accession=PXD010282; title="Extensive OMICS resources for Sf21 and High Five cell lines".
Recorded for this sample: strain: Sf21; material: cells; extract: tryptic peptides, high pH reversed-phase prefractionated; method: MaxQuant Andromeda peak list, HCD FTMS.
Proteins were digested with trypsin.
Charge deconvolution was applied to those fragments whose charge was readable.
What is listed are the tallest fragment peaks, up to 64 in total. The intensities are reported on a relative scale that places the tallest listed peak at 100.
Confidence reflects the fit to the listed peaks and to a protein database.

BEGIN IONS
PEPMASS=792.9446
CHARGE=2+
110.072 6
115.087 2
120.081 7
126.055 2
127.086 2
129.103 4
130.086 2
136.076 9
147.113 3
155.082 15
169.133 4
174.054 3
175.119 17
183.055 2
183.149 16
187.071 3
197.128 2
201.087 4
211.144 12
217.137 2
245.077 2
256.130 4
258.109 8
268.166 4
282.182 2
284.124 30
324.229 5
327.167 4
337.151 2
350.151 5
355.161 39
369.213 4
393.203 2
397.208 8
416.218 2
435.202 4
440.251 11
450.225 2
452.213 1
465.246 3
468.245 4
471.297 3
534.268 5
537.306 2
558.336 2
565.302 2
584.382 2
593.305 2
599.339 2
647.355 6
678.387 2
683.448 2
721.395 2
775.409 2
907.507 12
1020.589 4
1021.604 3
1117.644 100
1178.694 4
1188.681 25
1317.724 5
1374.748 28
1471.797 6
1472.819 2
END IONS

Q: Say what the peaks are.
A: [(175.119, "y1"), (435.202, "y3"), (534.268, "y4"), (647.355, "y5"), (907.507, "y7"), (1020.589, "y8"), (1117.644, "y9"), (1188.681, "y10"), (1317.724, "y11"), (1374.748, "y12"), (1471.797, "y13"), (211.144, "b2"), (268.166, "b3"), (397.208, "b4"), (468.245, "b5"), (565.302, "b6"), (678.387, "b7"), (183.149, "a2"), (369.213, "a4"), (440.251, "a5"), (537.306, "a6"), (127.086, "int PG-CO"), (155.082, "int PG"), (187.071, "int GE"), (201.087, "int EA"), (258.109, "int GEA"), (282.182, "int APL"), (284.124, "int PGE"), (324.229, "int PLI"), (355.161, "int PGEA"), (452.213, "int PGEAP"), (471.297, "int PLIF"), (584.382, "int PLIFL"), (683.448, "int PLIFLV"), (120.081, "immonium F")]

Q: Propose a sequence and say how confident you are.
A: LPGEAPLIFLVMER 99%

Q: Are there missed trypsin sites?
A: None were missed.

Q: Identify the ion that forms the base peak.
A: You are looking at y9 at m/z 1117.644, which corresponds to the last 9 residues (PLIFLVMER), charge 1+.